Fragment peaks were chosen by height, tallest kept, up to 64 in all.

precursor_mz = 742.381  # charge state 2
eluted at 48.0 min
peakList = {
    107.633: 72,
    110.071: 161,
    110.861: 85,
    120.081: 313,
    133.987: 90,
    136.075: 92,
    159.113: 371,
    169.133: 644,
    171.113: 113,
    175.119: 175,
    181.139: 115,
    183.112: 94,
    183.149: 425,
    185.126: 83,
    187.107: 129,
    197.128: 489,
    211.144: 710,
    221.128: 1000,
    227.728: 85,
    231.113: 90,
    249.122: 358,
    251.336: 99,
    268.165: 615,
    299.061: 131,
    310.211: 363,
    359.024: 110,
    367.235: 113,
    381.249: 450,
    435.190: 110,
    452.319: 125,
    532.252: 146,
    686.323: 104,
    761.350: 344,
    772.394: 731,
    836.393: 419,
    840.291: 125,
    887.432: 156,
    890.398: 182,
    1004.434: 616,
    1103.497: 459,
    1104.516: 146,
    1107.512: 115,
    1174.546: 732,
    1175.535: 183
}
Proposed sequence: LPVAVNEQTGNGER
Match confidence: 0.99
Modified residues: none
Calculated monoisotopic mass: 1482.7427 Da
Matched intensity: 43%
Cleavages seen: 8 of 13
Order not shown by the fragments: L1-P2, Q8-T9, G10-E13
Fragment annotation:
- 175.12: y1+
- 532.25: y5+
- 761.35: y7+
- 890.40: y8+
- 1004.43: y9+
- 1103.50: y10+
- 1174.55: y11+
- 211.14: b2+
- 310.21: b3+
- 381.25: b4+
- 183.15: a2+
- 268.17: int(PVA)
- 367.24: int(PVAV)

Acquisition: The sample analysed here came from Homo sapiens. Digestion enzyme: trypsin. Fragmentation method: HCD.